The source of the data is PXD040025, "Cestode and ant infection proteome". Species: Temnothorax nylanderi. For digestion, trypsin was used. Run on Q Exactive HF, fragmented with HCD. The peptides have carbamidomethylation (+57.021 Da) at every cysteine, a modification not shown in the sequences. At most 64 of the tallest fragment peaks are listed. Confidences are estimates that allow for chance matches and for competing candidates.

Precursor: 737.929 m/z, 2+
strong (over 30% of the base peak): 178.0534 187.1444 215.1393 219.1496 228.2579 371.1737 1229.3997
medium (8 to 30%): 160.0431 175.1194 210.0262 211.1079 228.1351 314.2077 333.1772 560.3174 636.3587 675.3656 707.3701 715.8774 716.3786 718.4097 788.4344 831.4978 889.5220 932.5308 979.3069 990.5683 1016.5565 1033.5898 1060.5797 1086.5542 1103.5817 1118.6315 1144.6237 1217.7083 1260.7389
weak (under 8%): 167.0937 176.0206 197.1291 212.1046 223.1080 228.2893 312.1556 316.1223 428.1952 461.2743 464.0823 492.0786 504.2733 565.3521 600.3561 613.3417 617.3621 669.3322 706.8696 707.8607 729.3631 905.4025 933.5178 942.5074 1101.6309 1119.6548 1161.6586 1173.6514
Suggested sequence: TIVQTTLTLK[Carbamyl]GEK
P(correct): 90%
Explained intensity: 35% | Cleavages seen: 10 of 12 | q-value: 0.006 | Observed mass: 1473.843 Da
Annotation: {"y3+": 333.1772, "y4+": 504.2733, "y5+": 617.3621, "y6+": 718.4097, "y7+": 831.4978, "y8+": 932.5308, "y9+": 1033.5898, "y10+": 1161.6586, "b2+": 215.1393, "b3+": 314.2077, "b11++": 600.3561, "y9-NH3+": 1016.5565, "y10-NH3+": 1144.6237, "b2-H2O+": 197.1291, "a2+": 187.1444}